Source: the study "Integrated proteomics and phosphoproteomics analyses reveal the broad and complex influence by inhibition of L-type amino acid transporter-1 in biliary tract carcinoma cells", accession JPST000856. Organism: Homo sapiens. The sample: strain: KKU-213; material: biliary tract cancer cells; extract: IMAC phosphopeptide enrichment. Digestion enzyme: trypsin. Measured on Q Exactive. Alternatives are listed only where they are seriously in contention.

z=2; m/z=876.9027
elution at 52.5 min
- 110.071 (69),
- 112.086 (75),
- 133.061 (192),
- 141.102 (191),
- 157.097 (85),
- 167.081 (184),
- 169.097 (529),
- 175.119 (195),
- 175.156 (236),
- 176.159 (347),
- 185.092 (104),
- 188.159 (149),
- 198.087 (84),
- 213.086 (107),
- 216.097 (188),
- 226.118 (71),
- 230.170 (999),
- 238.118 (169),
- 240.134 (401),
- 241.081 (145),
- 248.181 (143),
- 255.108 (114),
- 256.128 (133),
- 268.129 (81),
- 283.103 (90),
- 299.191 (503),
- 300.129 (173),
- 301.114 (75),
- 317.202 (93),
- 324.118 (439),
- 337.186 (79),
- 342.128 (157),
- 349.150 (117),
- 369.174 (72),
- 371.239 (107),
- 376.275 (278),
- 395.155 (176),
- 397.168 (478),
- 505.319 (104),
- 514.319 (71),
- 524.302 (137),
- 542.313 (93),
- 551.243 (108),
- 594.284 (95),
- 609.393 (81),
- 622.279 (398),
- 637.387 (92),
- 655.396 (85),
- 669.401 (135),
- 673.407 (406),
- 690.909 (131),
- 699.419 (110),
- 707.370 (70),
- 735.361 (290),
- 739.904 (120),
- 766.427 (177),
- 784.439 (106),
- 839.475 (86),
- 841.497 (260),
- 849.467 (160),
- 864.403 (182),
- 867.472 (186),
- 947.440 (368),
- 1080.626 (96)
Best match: (tmt)-S(ph)PGALETPSAAGSQGN (prob. 90%)
Molecular formula: C66[13C]4H115N19[15N]O30P
Monoisotopic mass: 1751.7930 Da
Cleavages seen: 6 of 15
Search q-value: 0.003
Species: Homo sapiens
Observed mass: 1751.791 Da
Residues whose order the peaks leave open: P2-G3, T7-G15
Peak annotations: y1 = 133.061, b1 = 397.168, b3 = 551.243, b4 = 622.279, b5 = 735.361, b6 = 864.403, y3-18 = 300.129, y3-17 = 301.114, b4-98 = 524.302, b5-98 = 637.387, b6-98 = 766.427, b7-98 = 867.472, b7-18 = 947.440, a1 = 369.174, a4 = 594.284, a5 = 707.370, int AGS-18 = 198.087, int AGS = 216.097, int PGA = 226.118, int PSA-18 = 238.118, int PSA = 256.128, whole tag = 230.170